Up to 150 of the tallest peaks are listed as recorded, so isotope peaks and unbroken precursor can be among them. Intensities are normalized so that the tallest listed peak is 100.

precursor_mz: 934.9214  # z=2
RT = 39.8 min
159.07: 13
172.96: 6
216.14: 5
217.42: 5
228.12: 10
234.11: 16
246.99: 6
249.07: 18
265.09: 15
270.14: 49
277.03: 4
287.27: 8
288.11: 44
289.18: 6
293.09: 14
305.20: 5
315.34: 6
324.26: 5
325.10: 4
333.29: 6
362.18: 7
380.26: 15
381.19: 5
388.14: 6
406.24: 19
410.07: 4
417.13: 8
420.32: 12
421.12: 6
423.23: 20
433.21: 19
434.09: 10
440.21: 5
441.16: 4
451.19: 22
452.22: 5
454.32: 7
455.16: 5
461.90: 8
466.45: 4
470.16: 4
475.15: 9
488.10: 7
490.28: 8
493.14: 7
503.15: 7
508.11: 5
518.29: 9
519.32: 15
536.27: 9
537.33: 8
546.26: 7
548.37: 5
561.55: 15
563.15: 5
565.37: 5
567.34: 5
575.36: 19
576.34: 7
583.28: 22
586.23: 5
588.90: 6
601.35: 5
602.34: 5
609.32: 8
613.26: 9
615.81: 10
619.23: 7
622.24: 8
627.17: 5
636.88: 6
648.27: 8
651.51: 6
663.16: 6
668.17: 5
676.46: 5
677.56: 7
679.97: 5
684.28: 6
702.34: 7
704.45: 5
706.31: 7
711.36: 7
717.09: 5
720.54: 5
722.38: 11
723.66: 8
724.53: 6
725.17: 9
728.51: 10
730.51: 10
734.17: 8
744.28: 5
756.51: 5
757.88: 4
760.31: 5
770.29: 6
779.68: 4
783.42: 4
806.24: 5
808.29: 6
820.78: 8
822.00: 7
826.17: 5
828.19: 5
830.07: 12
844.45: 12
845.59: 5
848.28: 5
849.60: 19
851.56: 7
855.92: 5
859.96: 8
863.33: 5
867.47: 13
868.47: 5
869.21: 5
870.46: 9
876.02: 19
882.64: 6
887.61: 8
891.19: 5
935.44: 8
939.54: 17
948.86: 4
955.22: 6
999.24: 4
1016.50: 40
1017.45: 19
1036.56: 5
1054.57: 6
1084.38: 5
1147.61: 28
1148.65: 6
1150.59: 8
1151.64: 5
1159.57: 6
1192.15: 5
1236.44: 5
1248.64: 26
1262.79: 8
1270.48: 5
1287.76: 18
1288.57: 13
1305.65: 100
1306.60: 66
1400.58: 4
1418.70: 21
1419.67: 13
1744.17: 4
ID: ASEYIGTMGDNFYSVSK
P(correct): 0.99
Not ruled out: none close
Modifications: none | Molecular formula: C82H121N19O29S | Theoretical neutral mass: 1867.8298 Da | Error: -0.8 ppm | Bond coverage: 13 of 16 | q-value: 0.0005 | Source protein: Extracellular solute-binding protein family 1 (Ccel_1025, B8I9C7) | Position in protein: 328-344 | Species: Ruminiclostridium cellulolyticum | Measured neutral mass: 1867.828 Da | Order not shown by the fragments: A1-S2, G9-D10, S16-K17
Fragment matches:
* 234.11 = y2 +SK
* 333.29 = y3 +V
* 420.32 = y4 +S
* 583.28 = y5 +Y
* 730.51 = y6 +F
* 844.45 = y7 +N
* 1016.50 = y9 +GD
* 1147.61 = y10 +M
* 1248.64 = y11 +T
* 1305.65 = y12 +G
* 1418.70 = y13 +I
* 855.92 = y15++ +EY
* 159.07 = b2 +AS
* 288.11 = b3 +E
* 451.19 = b4 +Y
* 722.38 = b7 +IGT
* 216.14 = y2-H2O
* 615.81 = y11-H2O++
* 1400.58 = y13-H2O
* 270.14 = b3-H2O
* 433.21 = b4-H2O
* 546.26 = b5-H2O
* 704.45 = b7-H2O
* 423.23 = a4
* 536.27 = a5
* 452.22 = b4 iso1
* 845.59 = y7 iso1
* 1017.45 = y9 iso1
* 1148.65 = y10 iso1
* 1306.60 = y12 iso1
* 1419.67 = y13 iso1

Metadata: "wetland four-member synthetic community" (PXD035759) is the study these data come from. Experimental condition: organism: Ruminiclostridium cellulolyticum + Desulfovibrio vulgaris + Methanospirillum hungatei + Methanosaeta concilii; strain: H10 + Hildenborough + JF-1 + GP6; material: cells (quad-culture cell pellet); medium: modified VM medium with 10 g/L cellulose. Proteolytic enzyme: trypsin. Recorded with HCD fragmentation (instrument: LTQ Orbitrap Elite). MS2 resolution: low (0.5 m/z tolerance).